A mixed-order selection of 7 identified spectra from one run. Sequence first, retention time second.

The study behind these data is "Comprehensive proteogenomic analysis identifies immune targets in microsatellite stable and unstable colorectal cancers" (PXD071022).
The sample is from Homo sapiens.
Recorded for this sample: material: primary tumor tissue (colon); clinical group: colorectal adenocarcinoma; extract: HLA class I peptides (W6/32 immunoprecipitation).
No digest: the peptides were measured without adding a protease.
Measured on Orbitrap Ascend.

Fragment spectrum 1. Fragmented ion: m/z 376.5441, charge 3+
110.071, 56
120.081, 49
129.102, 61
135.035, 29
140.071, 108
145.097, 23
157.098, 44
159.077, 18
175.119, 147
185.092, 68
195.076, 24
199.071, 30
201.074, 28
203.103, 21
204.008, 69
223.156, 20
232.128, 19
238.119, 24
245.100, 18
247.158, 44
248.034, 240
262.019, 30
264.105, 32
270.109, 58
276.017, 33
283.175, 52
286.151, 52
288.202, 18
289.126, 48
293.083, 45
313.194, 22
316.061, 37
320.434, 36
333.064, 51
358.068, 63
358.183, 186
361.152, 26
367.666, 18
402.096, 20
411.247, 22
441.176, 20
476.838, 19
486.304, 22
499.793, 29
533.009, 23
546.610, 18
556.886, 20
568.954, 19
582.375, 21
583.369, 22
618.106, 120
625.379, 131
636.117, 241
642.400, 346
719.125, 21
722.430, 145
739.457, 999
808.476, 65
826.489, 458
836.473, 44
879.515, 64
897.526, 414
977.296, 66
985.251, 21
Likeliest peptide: ETASPPTRIR (near certain)
Matched peaks:
- internal SP-CO, 157.098
- internal AS, 159.077
- y1, 175.119
- internal SP, 185.092
- a2, 203.103
- y2, 288.202
- y5-NH3^2, 313.194
- y9^2, 499.793
- y5-NH3, 625.379
- y5, 642.400
- y6-NH3, 722.430
- y6, 739.457
- y7-H2O, 808.476
- y7, 826.489
- y8-H2O, 879.515
- y8, 897.526
Eluted at 25.2 min

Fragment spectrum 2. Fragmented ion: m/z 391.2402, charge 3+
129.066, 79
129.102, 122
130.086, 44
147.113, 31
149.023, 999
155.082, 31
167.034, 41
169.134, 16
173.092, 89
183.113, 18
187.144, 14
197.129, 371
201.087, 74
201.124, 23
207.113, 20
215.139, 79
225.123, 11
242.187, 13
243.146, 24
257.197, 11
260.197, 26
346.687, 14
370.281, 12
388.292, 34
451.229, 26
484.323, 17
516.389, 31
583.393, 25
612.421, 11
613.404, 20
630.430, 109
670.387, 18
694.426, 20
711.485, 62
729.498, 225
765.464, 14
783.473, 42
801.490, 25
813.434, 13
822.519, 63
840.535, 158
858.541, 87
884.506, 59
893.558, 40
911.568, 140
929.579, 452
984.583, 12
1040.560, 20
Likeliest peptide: EIAEVNKKLK (near certain)
Matched peaks:
- y1-H2O, 129.102
- y1-NH3, 130.086
- y1, 147.113
- a2, 215.139
- b2-H2O, 225.123
- y2-H2O, 242.187
- y2, 260.197
- y3-H2O, 370.281
- y3, 388.292
- internal NKKL, 484.323
- y4, 516.389
- y5-NH3, 613.404
- y5, 630.430
- y6, 729.498
- y7-H2O, 840.535
- y7, 858.541
- y8-H2O, 911.568
- y8, 929.579
Eluted at 23.7 min

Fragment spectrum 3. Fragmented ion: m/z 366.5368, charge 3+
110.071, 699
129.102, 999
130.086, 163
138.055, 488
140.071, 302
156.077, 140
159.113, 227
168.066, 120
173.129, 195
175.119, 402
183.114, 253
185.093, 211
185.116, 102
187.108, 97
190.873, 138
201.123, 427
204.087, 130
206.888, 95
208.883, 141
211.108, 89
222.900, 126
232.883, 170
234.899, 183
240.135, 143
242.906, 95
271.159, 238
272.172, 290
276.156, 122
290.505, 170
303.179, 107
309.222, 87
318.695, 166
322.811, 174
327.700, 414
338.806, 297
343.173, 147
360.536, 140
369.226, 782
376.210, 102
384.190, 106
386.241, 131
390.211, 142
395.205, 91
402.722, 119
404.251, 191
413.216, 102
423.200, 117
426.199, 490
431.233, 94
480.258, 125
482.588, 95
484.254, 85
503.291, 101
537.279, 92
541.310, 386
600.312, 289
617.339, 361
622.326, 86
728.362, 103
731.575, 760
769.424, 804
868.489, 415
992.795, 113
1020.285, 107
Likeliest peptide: QTVDIHKEK (near certain)
Matched peaks:
- imm H, 110.071
- y1-H2O, 129.102
- y1-NH3, 130.086
- y4^2, 271.159
- y2, 276.156
- y5-H2O^2, 318.695
- y5^2, 327.700
- parent-H2O^3, 360.536
- y6-H2O^2, 376.210
- y3-H2O, 386.241
- internal HKE, 395.205
- b7-H2O^2, 402.722
- y3, 404.251
- b4-H2O, 426.199
- y4, 541.310
- y6, 769.424
- y7, 868.489
Eluted at 13.2 min

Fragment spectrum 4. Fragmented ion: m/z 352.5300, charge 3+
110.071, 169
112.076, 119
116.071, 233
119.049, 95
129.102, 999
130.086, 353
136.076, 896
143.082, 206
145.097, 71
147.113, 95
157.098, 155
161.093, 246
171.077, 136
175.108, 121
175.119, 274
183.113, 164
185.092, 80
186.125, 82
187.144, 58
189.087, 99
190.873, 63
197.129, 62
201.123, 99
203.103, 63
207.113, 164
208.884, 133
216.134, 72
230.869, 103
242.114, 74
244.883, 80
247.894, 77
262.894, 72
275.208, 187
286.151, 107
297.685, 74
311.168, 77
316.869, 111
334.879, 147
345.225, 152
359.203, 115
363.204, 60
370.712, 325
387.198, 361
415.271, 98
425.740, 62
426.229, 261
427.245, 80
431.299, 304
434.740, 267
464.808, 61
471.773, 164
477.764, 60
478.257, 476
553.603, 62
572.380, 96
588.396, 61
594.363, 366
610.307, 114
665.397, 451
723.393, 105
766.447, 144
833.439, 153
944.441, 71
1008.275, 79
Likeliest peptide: TTSTAYGVKK (near certain)
Matched peaks:
- y1-H2O, 129.102
- y1-NH3, 130.086
- imm Y, 136.076
- y1, 147.113
- a2, 175.108
- b2-H2O, 185.092
- b2, 203.103
- y2, 275.208
- y5^2, 297.685
- y8^2, 427.245
- y4, 431.299
- y9^2, 477.764
- y5, 594.363
- y6, 665.397
- y7, 766.447
Eluted at 14.8 min

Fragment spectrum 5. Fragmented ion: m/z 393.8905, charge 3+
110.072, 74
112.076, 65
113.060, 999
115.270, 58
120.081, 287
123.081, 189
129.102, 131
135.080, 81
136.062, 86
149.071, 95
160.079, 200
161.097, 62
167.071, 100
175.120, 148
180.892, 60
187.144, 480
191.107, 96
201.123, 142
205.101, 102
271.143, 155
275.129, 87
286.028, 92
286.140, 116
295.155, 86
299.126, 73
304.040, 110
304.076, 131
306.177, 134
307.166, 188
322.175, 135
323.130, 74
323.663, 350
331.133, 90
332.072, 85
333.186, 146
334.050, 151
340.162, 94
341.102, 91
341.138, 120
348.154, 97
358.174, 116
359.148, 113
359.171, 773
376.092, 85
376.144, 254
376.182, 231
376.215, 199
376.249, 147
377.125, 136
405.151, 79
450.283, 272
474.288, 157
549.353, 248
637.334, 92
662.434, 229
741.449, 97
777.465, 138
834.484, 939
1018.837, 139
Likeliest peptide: MTLGDIVFKR (near certain)
Matched peaks:
- imm F, 120.081
- y1, 175.120
- a2, 205.101
- internal LGD, 286.140
- y3, 450.283
- y8^2, 474.288
- y4, 549.353
- y5, 662.434
- y6, 777.465
- y7, 834.484
Eluted at 89.1 min

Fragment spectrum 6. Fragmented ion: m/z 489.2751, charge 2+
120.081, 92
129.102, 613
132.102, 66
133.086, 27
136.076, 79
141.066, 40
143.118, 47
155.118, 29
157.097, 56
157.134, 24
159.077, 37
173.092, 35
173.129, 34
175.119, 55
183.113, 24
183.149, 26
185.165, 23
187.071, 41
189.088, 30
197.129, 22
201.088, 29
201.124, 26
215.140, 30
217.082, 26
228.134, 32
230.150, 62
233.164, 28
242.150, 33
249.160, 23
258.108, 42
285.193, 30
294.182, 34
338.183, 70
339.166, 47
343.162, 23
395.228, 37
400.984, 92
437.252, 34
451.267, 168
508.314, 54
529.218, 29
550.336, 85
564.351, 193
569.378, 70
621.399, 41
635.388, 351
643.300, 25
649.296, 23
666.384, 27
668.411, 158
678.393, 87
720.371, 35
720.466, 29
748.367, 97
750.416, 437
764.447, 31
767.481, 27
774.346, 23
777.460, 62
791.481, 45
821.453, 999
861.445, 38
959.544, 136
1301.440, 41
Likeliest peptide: GVADALLYR (near certain)
Matched peaks:
- a2, 129.102
- imm Y, 136.076
- b2, 157.097
- internal AD-CO, 159.077
- y1, 175.119
- internal AD, 187.071
- b3, 228.134
- internal ADA, 258.108
- y2, 338.183
- b4, 343.162
- y3, 451.267
- y4, 564.351
- y5, 635.388
- y6, 750.416
- y7, 821.453
Eluted at 73.6 min

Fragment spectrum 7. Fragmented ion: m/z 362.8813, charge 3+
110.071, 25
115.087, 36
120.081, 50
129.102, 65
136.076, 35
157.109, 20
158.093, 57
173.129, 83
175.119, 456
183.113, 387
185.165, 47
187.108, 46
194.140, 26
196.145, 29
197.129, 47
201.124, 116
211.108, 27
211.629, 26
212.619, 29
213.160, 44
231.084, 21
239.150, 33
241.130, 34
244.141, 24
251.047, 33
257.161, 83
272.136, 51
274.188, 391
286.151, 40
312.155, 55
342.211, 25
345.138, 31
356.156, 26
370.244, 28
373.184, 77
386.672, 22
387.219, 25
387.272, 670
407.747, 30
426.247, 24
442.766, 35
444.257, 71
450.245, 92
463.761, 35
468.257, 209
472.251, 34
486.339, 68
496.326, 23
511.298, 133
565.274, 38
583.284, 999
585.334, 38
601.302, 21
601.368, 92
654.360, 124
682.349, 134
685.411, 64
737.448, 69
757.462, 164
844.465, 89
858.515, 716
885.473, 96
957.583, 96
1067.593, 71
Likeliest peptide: EVTRDVIVR (near certain)
Matched peaks:
- y1-H2O, 157.109
- y1-NH3, 158.093
- y1, 175.119
- internal VI-CO, 185.165
- y3^2, 194.140
- a2, 201.124
- b2-H2O, 211.108
- internal VI, 213.160
- internal RD-CO, 244.141
- y2-NH3, 257.161
- internal RD, 272.136
- y2, 274.188
- b3-H2O, 312.155
- y3-NH3, 370.244
- internal TRD, 373.184
- y3, 387.272
- b4-H2O, 468.257
- internal VTRD, 472.251
- y4, 486.339
- b5-H2O, 583.284
- y5, 601.368
- b6-H2O, 682.349
- y6, 757.462
- y7, 858.515
- y8, 957.583
Eluted at 33.8 min